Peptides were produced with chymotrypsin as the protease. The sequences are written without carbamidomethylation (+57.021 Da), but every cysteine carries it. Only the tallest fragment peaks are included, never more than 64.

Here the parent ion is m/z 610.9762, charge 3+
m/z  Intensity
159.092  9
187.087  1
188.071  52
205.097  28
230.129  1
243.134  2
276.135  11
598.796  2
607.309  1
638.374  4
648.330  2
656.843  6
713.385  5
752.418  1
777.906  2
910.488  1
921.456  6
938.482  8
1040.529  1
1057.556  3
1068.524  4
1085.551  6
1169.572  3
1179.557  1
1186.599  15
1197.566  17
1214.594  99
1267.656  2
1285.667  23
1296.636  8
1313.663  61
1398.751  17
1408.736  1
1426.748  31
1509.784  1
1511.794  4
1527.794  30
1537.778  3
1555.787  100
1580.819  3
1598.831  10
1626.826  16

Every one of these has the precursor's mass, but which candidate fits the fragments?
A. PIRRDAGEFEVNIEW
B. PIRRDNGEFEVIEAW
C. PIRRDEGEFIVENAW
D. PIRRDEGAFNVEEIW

PIRRDNGEFEVIEAW (B). b and y ions with a match: 3 for A, 11 for B, 7 for C and 3 for D.

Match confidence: 0.90
Alternatives: IPRRDNGEFEVIEAW (prob. 0.05)
Peak annotations, taking the likeliest candidate: y1 205.097, y2 276.135, b5 638.374, b6 752.418, b8 938.482, b9 1085.551, b10 1214.594, b11 1313.663, b12 1426.748, b13 1555.787, b14 1626.826, y1-H2O 187.087, b8-NH3 921.456, b9-NH3 1068.524, b10-NH3 1197.566, b10-H2O^2 598.796, b11-NH3 1296.636, b11-H2O^2 648.330, b12-H2O 1408.736, b13-H2O 1537.778, a8 910.488, a9 1057.556, a10 1186.599, a11 1285.667, a12 1398.751, a13 1527.794, a14 1598.831, int(IE) 243.134, imm. W 159.092